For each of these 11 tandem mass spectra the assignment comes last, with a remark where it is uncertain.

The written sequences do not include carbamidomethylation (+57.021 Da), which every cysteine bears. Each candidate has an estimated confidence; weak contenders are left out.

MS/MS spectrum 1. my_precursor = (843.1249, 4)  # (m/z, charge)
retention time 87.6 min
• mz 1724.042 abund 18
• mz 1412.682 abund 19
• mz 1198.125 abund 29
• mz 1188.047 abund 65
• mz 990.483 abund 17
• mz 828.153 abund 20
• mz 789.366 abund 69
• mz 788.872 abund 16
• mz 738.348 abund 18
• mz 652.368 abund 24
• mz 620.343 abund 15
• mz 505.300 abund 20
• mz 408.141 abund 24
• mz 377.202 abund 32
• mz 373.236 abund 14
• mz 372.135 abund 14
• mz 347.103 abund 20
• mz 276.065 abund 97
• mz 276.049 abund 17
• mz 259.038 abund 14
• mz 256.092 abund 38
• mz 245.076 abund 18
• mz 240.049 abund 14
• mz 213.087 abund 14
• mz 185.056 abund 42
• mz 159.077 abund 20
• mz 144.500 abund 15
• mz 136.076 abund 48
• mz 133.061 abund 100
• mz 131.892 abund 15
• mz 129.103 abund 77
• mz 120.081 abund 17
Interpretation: DCADEYIKPNCIVDTYNCCNLVFKKET
Estimated probability: 90%
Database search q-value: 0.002
Fragment ions: {"120.081": "imm F", "136.076": "imm Y", "276.065": "b2", "347.103": "b3", "372.135": "internal PNC", "377.202": "y3", "408.141": "internal DEY", "505.300": "y4", "652.368": "y5", "1188.047": "y19(2+)", "1412.682": "y11"}

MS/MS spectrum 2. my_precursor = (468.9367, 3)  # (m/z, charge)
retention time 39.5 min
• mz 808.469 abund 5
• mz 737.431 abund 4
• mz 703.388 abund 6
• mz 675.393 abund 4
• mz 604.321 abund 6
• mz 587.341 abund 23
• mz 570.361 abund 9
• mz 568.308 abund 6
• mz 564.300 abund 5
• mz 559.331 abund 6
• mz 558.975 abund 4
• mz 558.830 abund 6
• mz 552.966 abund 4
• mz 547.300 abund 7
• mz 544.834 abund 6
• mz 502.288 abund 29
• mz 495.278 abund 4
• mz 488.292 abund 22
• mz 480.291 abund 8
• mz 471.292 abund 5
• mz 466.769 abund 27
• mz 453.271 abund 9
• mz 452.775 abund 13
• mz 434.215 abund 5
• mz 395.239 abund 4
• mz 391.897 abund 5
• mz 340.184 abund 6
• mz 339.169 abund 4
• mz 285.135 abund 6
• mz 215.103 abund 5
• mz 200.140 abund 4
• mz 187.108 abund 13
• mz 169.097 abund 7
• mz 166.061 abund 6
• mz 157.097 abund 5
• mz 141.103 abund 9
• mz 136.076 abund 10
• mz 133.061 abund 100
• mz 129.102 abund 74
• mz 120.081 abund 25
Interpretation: DWKLVTLFIGVN
Estimated probability: 40%
Other contenders: VSFKPGTNKGKNK, probability 15%
Fragment ions for the leading candidate: {"120.081": "imm F", "133.061": "y1", "215.103": "y2-17", "502.288": "b8(2+)", "558.830": "b9(2+)", "559.331": "b9(2+)+i", "587.341": "b10(2+)"}

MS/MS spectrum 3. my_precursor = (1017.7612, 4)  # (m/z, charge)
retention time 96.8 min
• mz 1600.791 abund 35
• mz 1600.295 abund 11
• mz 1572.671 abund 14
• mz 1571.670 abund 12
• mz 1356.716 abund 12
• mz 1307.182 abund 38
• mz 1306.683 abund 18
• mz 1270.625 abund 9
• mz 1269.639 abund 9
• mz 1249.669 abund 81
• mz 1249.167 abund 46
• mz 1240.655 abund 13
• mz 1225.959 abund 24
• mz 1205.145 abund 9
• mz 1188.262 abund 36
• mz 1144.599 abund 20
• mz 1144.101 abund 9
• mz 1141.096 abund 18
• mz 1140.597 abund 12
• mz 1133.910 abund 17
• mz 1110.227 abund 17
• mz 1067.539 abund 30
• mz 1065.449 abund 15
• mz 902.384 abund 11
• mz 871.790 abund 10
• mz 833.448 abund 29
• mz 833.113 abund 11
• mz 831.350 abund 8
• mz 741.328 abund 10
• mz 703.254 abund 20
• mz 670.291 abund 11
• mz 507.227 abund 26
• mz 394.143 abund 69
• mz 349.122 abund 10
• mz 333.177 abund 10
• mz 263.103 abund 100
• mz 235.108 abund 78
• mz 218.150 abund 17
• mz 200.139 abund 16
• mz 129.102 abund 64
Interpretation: DFMLYAKPCCAVDPIENEEDRKKAVSNINTLLDKA
Estimated probability: 90%
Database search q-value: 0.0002
Fragment ions: {"200.139": "y2-18", "218.150": "y2", "235.108": "a2", "263.103": "b2", "333.177": "y3", "394.143": "b3", "507.227": "b4", "670.291": "b5", "703.254": "internal PCCAVD", "741.328": "b6", "833.113": "y22(3+)", "833.448": "y22(3+)+i", "1144.101": "y20(2+)", "1144.599": "y20(2+)+i", "1240.655": "y22-17(2+)", "1249.167": "y22(2+)", "1249.669": "y22(2+)+i", "1306.683": "y23(2+)", "1307.182": "y23(2+)+i", "1571.670": "b13", "1572.671": "b13+i", "1600.295": "y28(2+)", "1600.791": "y28(2+)+i"}

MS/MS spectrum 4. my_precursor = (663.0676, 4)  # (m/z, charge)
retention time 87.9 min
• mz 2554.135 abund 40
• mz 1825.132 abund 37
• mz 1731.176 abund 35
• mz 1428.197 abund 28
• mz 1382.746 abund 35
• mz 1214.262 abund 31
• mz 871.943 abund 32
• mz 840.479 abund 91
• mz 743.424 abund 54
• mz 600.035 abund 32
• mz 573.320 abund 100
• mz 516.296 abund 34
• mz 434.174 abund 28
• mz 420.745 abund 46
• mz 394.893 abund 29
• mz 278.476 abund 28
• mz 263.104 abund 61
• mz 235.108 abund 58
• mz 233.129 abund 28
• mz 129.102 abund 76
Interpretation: DFLQGRM(+15.99)PGNPYSSNEPGIGPLMR
Estimated probability: 60%
Fragment ions: {"235.108": "a2", "263.104": "b2", "420.745": "y8(2+)", "516.296": "y4", "573.320": "y5", "743.424": "y7", "840.479": "y8"}

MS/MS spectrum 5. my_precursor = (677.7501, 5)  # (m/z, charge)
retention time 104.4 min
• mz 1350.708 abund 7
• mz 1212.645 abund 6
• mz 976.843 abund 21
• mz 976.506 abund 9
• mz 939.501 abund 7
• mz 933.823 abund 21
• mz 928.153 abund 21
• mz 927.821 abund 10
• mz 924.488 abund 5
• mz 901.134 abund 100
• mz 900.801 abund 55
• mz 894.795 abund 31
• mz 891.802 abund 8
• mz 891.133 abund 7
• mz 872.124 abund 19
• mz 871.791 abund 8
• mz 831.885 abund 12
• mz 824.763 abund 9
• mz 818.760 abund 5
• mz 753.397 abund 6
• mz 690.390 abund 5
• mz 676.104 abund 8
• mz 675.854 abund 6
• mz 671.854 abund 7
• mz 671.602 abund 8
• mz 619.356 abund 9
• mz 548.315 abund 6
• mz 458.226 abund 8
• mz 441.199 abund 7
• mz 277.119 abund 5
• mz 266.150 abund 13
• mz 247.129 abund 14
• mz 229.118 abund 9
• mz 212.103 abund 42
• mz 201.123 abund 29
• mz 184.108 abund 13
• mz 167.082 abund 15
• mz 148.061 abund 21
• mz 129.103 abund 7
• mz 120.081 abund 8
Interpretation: DIFEWKTSMLKRYETLARTTAASVQPNVE
Estimated probability: 90%
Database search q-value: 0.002
Fragment ions: {"120.081": "imm F", "148.061": "y1", "201.123": "a2", "229.118": "b2", "247.129": "y2", "441.199": "y4-17", "458.226": "y4", "871.791": "b22(3+)", "872.124": "b22(3+)+i", "900.801": "b23(3+)", "901.134": "b23(3+)+i", "933.823": "b24(3+)", "976.506": "b25(3+)", "976.843": "b25(3+)+i", "1350.708": "b23(2+)"}

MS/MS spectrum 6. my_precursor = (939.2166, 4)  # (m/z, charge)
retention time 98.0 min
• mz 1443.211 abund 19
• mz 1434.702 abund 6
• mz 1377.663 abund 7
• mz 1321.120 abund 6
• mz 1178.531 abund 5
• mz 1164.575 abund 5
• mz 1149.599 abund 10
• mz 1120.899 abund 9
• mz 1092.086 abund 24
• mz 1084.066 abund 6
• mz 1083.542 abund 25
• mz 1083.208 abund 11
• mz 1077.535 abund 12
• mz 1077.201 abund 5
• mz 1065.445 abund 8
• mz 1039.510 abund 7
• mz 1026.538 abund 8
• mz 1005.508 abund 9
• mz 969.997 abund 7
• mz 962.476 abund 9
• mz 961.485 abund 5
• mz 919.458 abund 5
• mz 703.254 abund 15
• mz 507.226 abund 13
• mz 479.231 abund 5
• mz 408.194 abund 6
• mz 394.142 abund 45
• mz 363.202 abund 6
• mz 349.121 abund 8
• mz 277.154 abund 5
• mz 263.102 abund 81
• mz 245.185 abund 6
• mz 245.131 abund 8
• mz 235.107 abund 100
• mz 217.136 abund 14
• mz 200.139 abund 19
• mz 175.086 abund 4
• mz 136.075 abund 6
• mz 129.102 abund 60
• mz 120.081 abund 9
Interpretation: DFMLYAKPCCAVDPIENEEDRKKAVSNINTLL
Estimated probability: 60%
Fragment ions: {"120.081": "imm F", "136.075": "imm Y", "200.139": "internal AK", "217.136": "internal ML-28", "235.107": "a2", "245.131": "internal ML", "245.185": "y2", "263.102": "b2", "277.154": "internal LY", "363.202": "internal YAK", "394.142": "b3", "408.194": "internal MLY", "479.231": "a4", "507.226": "b4", "703.254": "internal PCCAVD", "962.476": "y25(3+)", "1083.208": "y28(3+)", "1083.542": "y28(3+)+i", "1092.086": "y19(2+)", "1120.899": "y29(3+)", "1149.599": "y20(2+)", "1164.575": "y30(3+)", "1434.702": "y25-17(2+)", "1443.211": "y25(2+)"}

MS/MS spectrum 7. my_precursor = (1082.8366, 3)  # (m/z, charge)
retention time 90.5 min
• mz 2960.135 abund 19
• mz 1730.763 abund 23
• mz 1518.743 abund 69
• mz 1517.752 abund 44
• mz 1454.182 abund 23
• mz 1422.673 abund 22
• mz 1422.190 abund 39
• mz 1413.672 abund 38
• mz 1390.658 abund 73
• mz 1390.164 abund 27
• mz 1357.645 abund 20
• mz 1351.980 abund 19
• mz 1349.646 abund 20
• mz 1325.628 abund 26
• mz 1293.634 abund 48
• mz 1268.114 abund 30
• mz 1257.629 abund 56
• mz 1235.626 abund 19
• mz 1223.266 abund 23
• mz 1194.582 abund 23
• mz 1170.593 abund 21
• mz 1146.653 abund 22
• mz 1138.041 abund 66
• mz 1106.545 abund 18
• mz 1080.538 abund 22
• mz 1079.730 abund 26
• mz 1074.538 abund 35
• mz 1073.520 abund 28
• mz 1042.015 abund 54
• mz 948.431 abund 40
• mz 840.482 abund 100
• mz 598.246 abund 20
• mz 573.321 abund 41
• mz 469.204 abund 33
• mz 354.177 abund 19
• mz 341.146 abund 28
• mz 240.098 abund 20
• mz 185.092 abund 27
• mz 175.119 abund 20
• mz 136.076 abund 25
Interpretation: DPQQEDFLQGRM(+15.99)PGNPYSSNEPGIGPLMR
Estimated probability: 90%
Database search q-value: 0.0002
Fragment ions: {"136.076": "imm Y", "175.119": "y1", "185.092": "a2", "341.146": "b3", "354.177": "internal PQQ", "469.204": "b4", "573.321": "y5", "598.246": "b5", "840.482": "y8", "1073.520": "y20(2+)", "1170.593": "y11", "1257.629": "y12", "1517.752": "y14", "1518.743": "y14+i"}

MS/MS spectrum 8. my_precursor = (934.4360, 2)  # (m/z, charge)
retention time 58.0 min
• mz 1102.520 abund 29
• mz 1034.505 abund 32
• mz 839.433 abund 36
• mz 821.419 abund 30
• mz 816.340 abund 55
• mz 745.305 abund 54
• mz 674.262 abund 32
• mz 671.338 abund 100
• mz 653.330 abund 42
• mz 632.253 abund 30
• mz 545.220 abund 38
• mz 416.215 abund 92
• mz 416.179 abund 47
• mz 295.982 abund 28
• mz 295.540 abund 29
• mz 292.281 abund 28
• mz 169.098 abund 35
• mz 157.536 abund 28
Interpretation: (+42.01)-ATSGGEEAAAAAPAPGTPATGA
Estimated probability: 90%
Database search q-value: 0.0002
Fragment ions: {"169.098": "internal AP", "416.179": "b5", "416.215": "y5", "545.220": "b6", "653.330": "y8-18", "671.338": "y8", "674.262": "b7", "745.305": "b8", "816.340": "b9", "821.419": "y10-18", "839.433": "y10"}

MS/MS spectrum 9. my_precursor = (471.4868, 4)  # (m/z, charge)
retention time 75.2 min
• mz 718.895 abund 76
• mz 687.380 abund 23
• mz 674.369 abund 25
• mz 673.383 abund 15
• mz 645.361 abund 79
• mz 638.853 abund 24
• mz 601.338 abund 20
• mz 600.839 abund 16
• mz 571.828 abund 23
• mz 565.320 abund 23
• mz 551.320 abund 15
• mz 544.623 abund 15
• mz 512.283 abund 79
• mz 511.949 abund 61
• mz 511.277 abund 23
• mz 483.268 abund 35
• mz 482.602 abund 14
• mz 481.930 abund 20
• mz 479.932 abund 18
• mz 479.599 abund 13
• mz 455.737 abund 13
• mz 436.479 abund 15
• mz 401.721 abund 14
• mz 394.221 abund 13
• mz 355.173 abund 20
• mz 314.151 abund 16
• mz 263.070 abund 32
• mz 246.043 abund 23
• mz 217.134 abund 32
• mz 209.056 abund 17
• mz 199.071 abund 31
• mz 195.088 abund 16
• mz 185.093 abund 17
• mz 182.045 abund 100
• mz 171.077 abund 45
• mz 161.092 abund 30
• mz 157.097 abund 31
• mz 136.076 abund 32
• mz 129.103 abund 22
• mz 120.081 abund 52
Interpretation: DM(+15.99)SPFFLRQYVKGHAA
Estimated probability: 99%
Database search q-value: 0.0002
Fragment ions: {"120.081": "imm F", "136.076": "imm Y", "157.097": "internal SP-28", "161.092": "y2", "185.093": "internal SP", "195.088": "internal GH", "199.071": "b2-64", "263.070": "b2", "355.173": "y4", "394.221": "internal KGHA", "479.599": "y12(3+)", "479.932": "y12(3+)+i", "483.268": "y5", "511.949": "y13(3+)", "512.283": "y13(3+)+i", "571.828": "y10(2+)", "645.361": "y11(2+)", "718.895": "y12(2+)"}

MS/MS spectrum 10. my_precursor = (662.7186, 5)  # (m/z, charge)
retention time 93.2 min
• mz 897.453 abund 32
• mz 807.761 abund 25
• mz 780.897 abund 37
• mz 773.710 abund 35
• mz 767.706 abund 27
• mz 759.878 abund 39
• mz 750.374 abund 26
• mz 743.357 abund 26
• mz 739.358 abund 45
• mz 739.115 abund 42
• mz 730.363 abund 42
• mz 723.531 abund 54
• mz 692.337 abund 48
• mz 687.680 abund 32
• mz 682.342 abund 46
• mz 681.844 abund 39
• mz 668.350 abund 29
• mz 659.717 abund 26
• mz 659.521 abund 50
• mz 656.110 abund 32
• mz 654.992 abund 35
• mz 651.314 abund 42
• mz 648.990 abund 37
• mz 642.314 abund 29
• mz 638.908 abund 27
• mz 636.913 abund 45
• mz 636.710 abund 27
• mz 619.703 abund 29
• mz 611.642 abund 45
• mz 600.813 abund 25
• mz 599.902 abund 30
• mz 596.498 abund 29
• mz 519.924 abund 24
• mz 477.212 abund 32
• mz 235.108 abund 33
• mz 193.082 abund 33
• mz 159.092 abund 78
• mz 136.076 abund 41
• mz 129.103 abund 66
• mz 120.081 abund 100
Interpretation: DSNSRRATTPLYHGFKEVEENWSKHFSS
Estimated probability: 60%
Fragment ions: {"120.081": "imm F", "136.076": "imm Y", "159.092": "imm W", "193.082": "y2", "477.212": "y4", "681.844": "b12(2+)", "682.342": "b12(2+)+i", "692.337": "y6", "730.363": "b19(3+)", "750.374": "b13(2+)"}

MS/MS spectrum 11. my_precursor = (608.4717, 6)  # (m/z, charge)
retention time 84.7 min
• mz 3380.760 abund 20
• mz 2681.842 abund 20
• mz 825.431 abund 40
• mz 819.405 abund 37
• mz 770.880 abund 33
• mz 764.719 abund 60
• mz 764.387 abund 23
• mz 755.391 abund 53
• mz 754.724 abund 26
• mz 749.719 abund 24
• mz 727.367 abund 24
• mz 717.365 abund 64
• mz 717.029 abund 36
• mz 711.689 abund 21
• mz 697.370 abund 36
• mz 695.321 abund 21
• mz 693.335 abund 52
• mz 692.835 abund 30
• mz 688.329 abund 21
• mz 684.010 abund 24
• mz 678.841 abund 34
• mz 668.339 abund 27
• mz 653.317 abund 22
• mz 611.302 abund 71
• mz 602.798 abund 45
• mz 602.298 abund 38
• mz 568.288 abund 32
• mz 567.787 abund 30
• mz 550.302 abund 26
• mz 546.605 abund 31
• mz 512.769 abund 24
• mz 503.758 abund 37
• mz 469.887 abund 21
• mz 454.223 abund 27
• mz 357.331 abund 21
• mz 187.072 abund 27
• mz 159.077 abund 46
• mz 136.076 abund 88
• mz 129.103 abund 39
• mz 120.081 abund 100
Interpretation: TNRRYESVQSYLFNNRNNKIDAHQFFERV
Estimated probability: 90%
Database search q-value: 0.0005
Fragment ions: {"120.081": "imm F", "136.076": "imm Y", "159.077": "internal DA-28", "187.072": "internal DA", "454.223": "b7(2+)", "503.758": "b8(2+)", "546.605": "y26(6+)", "550.302": "y4", "567.787": "b9(2+)", "568.288": "b9(2+)+i", "602.298": "b10-18(2+)", "602.798": "b10-18(2+)+i", "611.302": "b10(2+)", "692.835": "b11(2+)", "697.370": "y5", "717.029": "y17(3+)", "717.365": "y17(3+)+i", "754.724": "y18(3+)", "825.431": "y6"}

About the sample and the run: Digestion enzyme: Asp-N. Tandem mass spectra were obtained on Orbitrap Exploris 480 by means of HCD fragmentation.